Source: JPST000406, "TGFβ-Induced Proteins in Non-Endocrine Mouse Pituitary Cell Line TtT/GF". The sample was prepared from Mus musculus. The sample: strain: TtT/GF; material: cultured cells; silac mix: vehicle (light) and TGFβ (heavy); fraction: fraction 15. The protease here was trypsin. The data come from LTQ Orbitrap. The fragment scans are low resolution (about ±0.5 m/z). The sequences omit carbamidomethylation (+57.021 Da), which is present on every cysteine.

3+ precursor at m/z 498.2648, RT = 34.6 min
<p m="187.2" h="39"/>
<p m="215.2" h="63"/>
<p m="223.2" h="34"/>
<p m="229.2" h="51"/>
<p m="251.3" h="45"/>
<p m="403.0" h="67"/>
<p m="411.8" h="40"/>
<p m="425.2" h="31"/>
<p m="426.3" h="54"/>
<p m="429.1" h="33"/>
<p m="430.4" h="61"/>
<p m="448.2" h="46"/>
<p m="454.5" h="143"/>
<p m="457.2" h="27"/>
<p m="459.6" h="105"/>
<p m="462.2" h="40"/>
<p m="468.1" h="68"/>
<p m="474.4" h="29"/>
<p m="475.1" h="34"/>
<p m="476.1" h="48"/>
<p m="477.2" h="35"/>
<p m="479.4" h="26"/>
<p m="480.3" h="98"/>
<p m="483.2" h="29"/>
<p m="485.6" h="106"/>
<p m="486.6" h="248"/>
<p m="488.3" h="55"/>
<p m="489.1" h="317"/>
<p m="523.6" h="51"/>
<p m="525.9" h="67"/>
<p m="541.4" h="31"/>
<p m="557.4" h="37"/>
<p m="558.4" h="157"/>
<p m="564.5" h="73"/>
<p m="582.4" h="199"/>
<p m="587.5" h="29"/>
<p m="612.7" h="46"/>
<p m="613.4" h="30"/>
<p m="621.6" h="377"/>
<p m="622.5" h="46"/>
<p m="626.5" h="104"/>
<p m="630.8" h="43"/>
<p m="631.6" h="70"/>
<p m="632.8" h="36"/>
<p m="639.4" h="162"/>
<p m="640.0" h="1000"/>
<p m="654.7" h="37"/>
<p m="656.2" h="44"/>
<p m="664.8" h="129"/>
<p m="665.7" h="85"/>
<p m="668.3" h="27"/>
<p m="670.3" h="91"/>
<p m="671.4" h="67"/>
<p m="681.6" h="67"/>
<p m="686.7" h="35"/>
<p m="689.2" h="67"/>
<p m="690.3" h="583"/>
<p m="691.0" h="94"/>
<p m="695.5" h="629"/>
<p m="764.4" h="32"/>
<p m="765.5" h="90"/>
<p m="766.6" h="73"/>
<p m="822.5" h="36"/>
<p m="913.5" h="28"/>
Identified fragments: {"y3 +YNK[Label:13C(6)]": 430.4, "y4 +Q": 558.4, "y8": 913.5, "y8++": 457.2, "y9++ +H": 525.9, "y10++ +I": 582.4, "y11++ +D": 640.0, "y12++ +T": 690.3, "b2 +LT": 215.2, "b8": 822.5, "b8++": 411.8, "b4-H2O": 425.2, "a2": 187.2, "b9-H2O++ or b9-NH3++": 459.6}
Possible sequences:
  LTDIHGNALQYNK[Label:13C(6)] (high)
Calculated monoisotopic mass: 1491.7777 Da
Matched intensity: 36%
Backbone bonds with an ion: 8 of 12
Measured neutral mass: 1491.773 Da
Residues the ladder does not order: G6-A8, Y11-K13